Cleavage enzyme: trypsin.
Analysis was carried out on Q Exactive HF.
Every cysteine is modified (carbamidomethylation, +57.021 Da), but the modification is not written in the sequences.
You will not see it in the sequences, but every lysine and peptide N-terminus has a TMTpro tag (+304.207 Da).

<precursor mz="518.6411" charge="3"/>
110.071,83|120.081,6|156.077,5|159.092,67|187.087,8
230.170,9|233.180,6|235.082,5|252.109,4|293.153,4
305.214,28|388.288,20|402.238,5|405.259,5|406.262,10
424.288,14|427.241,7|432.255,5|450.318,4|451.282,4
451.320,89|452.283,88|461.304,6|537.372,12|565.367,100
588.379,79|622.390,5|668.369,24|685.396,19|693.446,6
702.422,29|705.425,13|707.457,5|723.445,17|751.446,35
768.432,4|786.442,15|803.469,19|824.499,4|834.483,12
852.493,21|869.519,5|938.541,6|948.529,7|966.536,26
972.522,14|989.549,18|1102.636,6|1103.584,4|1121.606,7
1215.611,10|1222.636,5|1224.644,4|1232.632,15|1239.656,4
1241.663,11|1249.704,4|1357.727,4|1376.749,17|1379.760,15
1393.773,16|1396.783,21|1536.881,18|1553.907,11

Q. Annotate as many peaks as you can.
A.
451.320 → y(1) +K
588.379 → y(2) +H
702.422 → y(3) +N
803.469 → y(4) +T
402.238 → y(4)(2+)
989.549 → y(5) +W
1102.636 → y(6) +I
452.283 → b(1) +F
565.367 → b(2) +I
751.446 → b(3) +W
852.493 → b(4) +T
966.536 → b(5) +N
685.396 → y(3)-NH3
786.442 → y(4)-NH3
972.522 → y(5)-NH3
834.483 → b(4)-H2O
948.529 → b(5)-H2O
424.288 → a(1)
537.372 → a(2)
723.445 → a(3)
824.499 → a(4)
938.541 → a(5)
1553.907 → precursor
252.109 → internal-NH
110.071 → imm H
120.081 → imm F
159.092 → imm W
305.214 → cleaved tag

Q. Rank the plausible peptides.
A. FIWTNHK
Certainty: 99%

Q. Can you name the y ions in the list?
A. y1, y2, y3, y4, y5 and y6.